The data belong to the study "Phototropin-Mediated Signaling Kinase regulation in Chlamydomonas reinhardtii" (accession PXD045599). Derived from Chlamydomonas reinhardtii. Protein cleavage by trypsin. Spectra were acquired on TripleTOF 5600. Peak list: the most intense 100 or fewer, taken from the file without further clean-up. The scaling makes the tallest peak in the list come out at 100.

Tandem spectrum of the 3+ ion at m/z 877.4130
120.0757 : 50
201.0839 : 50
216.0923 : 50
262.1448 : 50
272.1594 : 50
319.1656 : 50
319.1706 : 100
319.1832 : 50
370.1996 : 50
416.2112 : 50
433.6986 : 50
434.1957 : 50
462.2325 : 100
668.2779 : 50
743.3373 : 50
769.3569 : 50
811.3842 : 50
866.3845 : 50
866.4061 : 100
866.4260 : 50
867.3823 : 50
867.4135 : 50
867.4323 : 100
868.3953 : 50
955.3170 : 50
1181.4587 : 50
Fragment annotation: y2 +SR = 262.1448, y3 +G = 319.1706, y4 +D = 434.1957, y7 +TYA = 769.3569, y8 +P = 866.4061, y8^2+ = 433.6986, b4 = 462.2325, y8 13C = 867.4135
Possible peptides: {"SQFVAEFPADDDAEELPTYADGSR": 0.60, "other": 0.40}
Precursor neutral mass: 2629.217 Da